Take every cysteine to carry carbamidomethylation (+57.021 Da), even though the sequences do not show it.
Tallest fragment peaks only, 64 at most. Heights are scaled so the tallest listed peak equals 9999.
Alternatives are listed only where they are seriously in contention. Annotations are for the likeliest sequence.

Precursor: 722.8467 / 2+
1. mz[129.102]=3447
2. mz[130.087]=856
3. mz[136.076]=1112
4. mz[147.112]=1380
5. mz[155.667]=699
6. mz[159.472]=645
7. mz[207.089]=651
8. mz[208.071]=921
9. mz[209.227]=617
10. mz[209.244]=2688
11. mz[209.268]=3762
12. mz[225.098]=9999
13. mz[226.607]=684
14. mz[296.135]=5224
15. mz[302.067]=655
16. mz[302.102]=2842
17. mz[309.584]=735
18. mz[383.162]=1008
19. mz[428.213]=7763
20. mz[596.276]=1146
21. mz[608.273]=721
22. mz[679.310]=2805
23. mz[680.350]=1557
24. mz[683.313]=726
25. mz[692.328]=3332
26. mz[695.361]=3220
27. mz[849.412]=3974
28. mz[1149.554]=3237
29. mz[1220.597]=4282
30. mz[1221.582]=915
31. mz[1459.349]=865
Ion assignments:
147.11 → y1
608.27 → y5
679.31 → y6
849.41 → y8
1149.55 → y11
1220.60 → y12
225.10 → b2
296.14 → b3
383.16 → b4
596.28 → b6
129.10 → y1-H2O
130.09 → y1-NH3
207.09 → b2-H2O
Peptide: SHASNVGIASNMEK
Match probability: 99%
Not ruled out: none
Modified residues: none
Chemical formula: C58H97N19O22S
Matched intensity: 53%
Cleavages seen: 7 of 13
Protein match: Phosphoglycerate kinase (pgk, A0A3Q8C902)
Residues: 157-170
Taxon: Liquorilactobacillus hordei

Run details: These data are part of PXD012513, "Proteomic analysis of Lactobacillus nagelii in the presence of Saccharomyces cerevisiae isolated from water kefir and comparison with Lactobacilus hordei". Sample conditions: organism: Liquorilactobacillus hordei; strain: TMW 1.1822; material: whole culture cells; treatment: none (single culture); time: 10 hour; medium: water kefir medium. The protease here was trypsin. Acquisition: HCD on Q Exactive HF.